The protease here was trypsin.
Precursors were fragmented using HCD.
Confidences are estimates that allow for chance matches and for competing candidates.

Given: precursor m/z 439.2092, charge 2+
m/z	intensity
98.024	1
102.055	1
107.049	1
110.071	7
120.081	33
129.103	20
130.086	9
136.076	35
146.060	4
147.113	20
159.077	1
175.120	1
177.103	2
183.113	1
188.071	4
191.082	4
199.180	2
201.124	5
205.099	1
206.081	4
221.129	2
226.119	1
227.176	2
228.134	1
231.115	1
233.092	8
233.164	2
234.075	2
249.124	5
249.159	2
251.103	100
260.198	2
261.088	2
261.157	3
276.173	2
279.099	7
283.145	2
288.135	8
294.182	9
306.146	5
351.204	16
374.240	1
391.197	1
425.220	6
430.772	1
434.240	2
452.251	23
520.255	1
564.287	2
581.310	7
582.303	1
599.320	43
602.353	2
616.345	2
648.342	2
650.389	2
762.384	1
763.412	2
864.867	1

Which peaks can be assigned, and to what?
imm. F: 120.08
y(1)-H2O: 129.10
y(1)-NH3: 130.09
imm. Y: 136.08
y(1): 147.11
internal TG: 159.08
internal GF-CO: 177.10
internal GF: 205.10
internal FT-CO: 221.13
internal FT-H2O: 231.12
internal FT: 249.12
a(2): 251.10
b(2)-H2O: 261.09
y(2)-H2O: 276.17
b(2): 279.10
internal FTG-H2O: 288.14
y(2): 294.18
internal FTG: 306.15
y(3): 351.20
y(4)-H2O: 434.24
y(4): 452.25
y(5)-H2O: 581.31
y(5): 599.32
y(6): 762.38

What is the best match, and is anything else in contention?
DYFTGFK (99%)

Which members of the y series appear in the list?
y1, y2, y3, y4, y5 and y6.

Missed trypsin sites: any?
None present.